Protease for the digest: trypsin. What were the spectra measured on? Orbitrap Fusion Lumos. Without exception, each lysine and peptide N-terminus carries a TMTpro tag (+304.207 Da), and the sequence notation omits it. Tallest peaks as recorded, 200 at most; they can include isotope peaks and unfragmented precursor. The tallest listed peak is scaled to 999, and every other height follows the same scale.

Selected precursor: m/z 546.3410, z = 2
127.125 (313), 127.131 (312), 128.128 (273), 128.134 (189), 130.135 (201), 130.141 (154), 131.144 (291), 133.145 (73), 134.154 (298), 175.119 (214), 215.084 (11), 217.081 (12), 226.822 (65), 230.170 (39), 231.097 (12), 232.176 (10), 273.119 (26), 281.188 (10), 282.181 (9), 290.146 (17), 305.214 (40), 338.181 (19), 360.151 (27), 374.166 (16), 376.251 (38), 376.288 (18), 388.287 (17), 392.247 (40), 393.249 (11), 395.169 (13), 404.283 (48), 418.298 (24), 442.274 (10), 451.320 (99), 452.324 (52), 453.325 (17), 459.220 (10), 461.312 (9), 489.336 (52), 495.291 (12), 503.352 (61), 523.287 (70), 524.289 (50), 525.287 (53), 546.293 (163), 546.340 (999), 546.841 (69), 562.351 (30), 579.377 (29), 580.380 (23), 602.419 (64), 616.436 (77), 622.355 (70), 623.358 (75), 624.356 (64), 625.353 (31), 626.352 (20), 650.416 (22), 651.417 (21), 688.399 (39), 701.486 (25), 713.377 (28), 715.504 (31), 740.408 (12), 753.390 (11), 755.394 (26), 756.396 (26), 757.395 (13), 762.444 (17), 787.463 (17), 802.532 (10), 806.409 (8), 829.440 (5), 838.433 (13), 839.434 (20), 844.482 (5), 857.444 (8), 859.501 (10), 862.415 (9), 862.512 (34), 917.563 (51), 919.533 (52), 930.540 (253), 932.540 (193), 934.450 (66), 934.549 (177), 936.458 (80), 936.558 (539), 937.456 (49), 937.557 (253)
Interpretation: VVLVSDR (strong)
Modifications: only the fixed ones; Elemental formula: C42[13C]7H87N11[15N]2O14; Monoisotopic mass: 1090.6671 Da; Precursor mass error: +0.3 ppm; Backbone bonds with an ion: 6 of 6; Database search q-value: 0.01; Observed mass: 1090.667 Da
Assignments: 175.119 = y1 +R | 290.146 = y2 +D | 688.399 = y6 | 404.283 = b1 +V | 503.352 = b2 +V | 616.436 = b3 +L | 715.504 = b4 +V | 802.532 = b5 +S | 917.563 = b6 +D | 273.119 = y2-NH3 | 360.151 = y3-NH3 | 459.220 = y4-NH3 | 376.288 = a1 | 546.340 = prec²⁺ | 305.214 = tag ion | 127.125 = reporter | 127.131 = reporter | 128.128 = reporter | 128.134 = reporter | 130.135 = reporter | 130.141 = reporter | 131.144 = reporter | 133.145 = reporter | 134.154 = reporter | 546.841 = prec²⁺ isotope